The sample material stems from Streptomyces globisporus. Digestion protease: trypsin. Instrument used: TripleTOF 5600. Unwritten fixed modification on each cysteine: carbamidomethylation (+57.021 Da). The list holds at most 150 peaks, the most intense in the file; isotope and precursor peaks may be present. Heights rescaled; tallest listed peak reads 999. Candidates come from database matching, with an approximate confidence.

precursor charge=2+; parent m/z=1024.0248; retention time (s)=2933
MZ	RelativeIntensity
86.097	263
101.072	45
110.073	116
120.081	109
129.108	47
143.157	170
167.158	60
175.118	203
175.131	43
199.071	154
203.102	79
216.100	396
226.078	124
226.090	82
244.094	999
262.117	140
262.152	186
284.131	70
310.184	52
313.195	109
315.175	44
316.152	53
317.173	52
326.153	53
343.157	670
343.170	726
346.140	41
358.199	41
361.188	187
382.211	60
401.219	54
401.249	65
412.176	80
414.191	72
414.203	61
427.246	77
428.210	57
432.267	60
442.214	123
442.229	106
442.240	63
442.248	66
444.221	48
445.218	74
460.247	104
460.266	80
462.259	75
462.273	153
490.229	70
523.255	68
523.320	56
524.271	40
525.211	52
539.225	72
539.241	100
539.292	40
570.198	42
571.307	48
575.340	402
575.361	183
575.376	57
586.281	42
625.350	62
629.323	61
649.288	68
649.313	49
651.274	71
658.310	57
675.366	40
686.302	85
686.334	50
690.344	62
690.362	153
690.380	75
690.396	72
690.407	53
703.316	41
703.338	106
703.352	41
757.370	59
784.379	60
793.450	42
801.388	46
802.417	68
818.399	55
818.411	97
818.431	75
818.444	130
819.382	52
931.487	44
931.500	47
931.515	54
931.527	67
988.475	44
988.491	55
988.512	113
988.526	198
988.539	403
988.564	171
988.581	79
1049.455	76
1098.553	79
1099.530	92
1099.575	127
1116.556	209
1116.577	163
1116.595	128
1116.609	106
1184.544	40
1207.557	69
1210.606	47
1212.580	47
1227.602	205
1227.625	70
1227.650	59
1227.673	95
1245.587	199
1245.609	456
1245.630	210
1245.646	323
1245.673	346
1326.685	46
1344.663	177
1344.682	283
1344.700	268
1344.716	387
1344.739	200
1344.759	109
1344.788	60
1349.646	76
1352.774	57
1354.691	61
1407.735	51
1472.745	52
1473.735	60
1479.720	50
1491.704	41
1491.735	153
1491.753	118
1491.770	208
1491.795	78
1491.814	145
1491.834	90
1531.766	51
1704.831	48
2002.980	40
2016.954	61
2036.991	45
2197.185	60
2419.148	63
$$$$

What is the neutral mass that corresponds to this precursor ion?
2046.035 Da, the result of (m/z minus 1.00728) times 2.

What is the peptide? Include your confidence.
NEVVNFVEQGLQDLSISR
Conf.: confident, 99%

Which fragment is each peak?
y1 175.12
y2 262.15
y4 462.27
y5 575.36
y6 690.38
y7 818.43
y8 931.53
y9 988.54
y10 1116.60
y11 1245.65
y12 1344.72
y13 1491.77
b2 244.09
b3 343.16
b4 442.23
b6 703.34
b7 802.42
b10 1116.56
y10-NH3 1099.58
y11-H2O 1227.63
y12-H2O 1326.69
b2-H2O 226.08
b5-NH3 539.24
b6-NH3 686.30
b11-NH3 1212.58
a2 216.10
int(DLS) 316.15
int(VNF) 361.19
int(NFVE) 490.23
imm L/I 86.10
imm Q 101.07
imm F 120.08